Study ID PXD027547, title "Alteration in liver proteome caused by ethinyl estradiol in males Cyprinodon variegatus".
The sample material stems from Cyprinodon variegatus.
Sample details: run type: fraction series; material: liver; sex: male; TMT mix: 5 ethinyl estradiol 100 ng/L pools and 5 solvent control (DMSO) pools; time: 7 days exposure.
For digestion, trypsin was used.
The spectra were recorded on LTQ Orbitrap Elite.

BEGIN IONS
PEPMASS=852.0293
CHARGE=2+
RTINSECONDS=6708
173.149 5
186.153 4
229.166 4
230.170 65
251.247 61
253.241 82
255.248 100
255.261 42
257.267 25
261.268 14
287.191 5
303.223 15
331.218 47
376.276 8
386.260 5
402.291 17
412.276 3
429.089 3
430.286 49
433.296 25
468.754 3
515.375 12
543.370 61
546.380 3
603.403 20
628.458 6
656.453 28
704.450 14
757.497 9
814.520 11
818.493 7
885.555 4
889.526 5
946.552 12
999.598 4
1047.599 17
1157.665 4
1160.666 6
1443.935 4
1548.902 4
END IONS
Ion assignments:
230.170,cleaved tag
303.223,a1
331.218,b1
376.276,y1
402.291,a2
412.276,b2-18
430.286,b2
433.296,y2
515.375,a3
543.370,b3
546.380,y3
603.403,y4
628.458,a4
656.453,b4
704.450,y5
757.497,b5
814.520,b6
818.493,y6
885.555,b7
889.526,y7
946.552,y8
999.598,b8
1047.599,y9
1157.665,b10
Proposed sequence: [+229.1629]-TVLITGANTGIGK[+229.1629] (prob. 0.85) / [+229.1629]-TVIITGANTGIGK[+229.1629] (prob. 0.15)
Modifications: a TMT 6/10/11-plex tag on the N-terminus and a TMT 6/10/11-plex tag on K13
Monoisotopic mass: 1702.0395 Da
Error: +2.7 ppm
Share of listed intensity explained: 55%
Observed mass: 1702.044 Da